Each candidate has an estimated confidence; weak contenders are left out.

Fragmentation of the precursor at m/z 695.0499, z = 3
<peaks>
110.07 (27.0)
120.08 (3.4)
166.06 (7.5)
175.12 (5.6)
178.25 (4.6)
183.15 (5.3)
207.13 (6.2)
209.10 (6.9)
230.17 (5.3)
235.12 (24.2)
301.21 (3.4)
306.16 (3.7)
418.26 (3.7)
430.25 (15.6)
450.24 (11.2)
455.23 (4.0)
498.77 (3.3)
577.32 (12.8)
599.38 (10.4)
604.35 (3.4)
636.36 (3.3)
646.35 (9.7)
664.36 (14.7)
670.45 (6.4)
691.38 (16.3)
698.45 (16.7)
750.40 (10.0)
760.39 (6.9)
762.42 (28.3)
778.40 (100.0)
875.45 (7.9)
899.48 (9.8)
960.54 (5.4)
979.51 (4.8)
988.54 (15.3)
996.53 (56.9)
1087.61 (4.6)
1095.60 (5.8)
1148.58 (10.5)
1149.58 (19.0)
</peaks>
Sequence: (tmt)-AEFSNPLVPHASTGITGR 0.99
Mods: a TMT 6/10/11-plex tag on the N-terminus; Elemental formula: C89[13C]4H148N25[15N]O28; Precursor error: +10.4 ppm; Backbone bonds with an ion: 13 of 17; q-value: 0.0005; Precursor neutral mass: 2082.128 Da; Stretches of unproven order: T13-G17
Fragment annotation:
imm(H): 110.07
imm(F): 120.08
y(1): 175.12
internal PH-CO: 207.13
internal HA: 209.10
cleaved tag: 230.17
internal PH: 235.12
b(1): 301.21
internal PHA: 306.16
b(2): 430.25
y(9)(2+): 450.24
y(10)(2+): 498.77
b(3): 577.32
y(6): 604.35
a(4): 636.36
b(4)-H2O: 646.35
b(4): 664.36
y(7): 691.38
a(5): 750.40
b(5)-H2O: 760.39
y(8): 762.42
b(5): 778.40
b(6): 875.45
y(9): 899.48
a(7): 960.54
y(10)-NH3: 979.51
b(7): 988.54
y(10): 996.53
b(8): 1087.61
y(11): 1095.60

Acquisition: The sample was prepared from Desulfitobacterium hafniense DCB-2. Proteins were digested with trypsin. Instrument = Orbitrap Fusion Lumos; fragmentation = HCD.